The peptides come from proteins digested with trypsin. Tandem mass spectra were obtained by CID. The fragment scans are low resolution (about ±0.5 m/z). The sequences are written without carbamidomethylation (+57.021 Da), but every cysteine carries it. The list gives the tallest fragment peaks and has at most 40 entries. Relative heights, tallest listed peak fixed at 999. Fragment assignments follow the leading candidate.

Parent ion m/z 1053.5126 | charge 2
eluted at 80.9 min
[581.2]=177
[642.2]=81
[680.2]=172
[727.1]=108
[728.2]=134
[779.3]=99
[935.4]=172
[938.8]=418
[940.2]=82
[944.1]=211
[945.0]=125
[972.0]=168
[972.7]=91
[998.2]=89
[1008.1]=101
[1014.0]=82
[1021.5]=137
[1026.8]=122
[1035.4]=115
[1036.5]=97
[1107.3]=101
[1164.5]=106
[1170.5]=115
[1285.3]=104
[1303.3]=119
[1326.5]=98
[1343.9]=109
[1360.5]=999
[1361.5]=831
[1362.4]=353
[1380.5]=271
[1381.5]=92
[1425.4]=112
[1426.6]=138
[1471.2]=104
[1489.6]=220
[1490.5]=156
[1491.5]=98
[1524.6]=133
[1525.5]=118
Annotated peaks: y5+ at 581.2; y6+ +V at 680.2; y7+ +V at 779.3; y9+ +GV at 935.4; y13+ at 1360.5; y14+ +E at 1489.6; b11+ at 1170.5; b13+ +GV at 1326.5; b14+ +V at 1425.4; b15+ +V at 1524.6; b7-H2O+ at 727.1; b7-NH3+ at 728.2; b9-NH3+ at 940.2; y13+ isotope at 1361.5; y14+ isotope at 1490.5; b15+ isotope at 1525.5
Call: GMSLNLEPDNVGVVVFGN[+0.9840]DK picked at isotope +1, 0.75
Precursor neutral mass: 2105.011 Da (M+1 peak)